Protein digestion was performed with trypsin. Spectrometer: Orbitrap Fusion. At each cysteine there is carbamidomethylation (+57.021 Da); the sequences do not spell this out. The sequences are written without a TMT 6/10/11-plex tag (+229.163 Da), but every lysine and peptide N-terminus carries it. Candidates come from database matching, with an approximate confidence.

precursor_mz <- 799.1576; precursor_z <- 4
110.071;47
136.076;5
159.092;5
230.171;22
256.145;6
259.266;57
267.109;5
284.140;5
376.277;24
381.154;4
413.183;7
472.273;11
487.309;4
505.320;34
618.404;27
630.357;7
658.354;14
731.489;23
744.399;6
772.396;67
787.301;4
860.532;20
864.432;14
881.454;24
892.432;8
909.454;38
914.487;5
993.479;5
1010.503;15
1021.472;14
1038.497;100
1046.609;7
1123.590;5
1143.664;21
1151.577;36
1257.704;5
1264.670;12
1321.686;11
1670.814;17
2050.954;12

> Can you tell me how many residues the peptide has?
It has 23 residues.

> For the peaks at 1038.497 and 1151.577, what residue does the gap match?
Measured gap 113.080 versus residue mass 113.084: a match to leucine or isoleucine (L/I).

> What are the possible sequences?
NAGWNHEIIGYADHENPWELIEK (firm, 99%)

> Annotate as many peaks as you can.
immonium H 110.071, immonium Y 136.076, immonium W 159.092, tag ion 230.171, int PW-CO 256.145, int HE 267.109, int PW 284.140, y1 376.277, int NHE 381.154, int PWE 413.183, b3 472.273, y2-H2O 487.309, y2 505.320, y3 618.404, a4 630.357, b4 658.354, y4 731.489, a5 744.399, b5 772.396, y5 860.532, a6 881.454, b6-NH3 892.432, b6 909.454, a7 1010.503, b7-NH3 1021.472, b7 1038.497, y6 1046.609, a8 1123.590, y7 1143.664, b8 1151.577, y8 1257.704, b9 1264.670, b10 1321.686, b13 1670.814, b16 2050.954

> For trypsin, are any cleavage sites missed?
Missed cleavages: none.

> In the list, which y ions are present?
y1, y2, y3, y4, y5, y6, y7 and y8.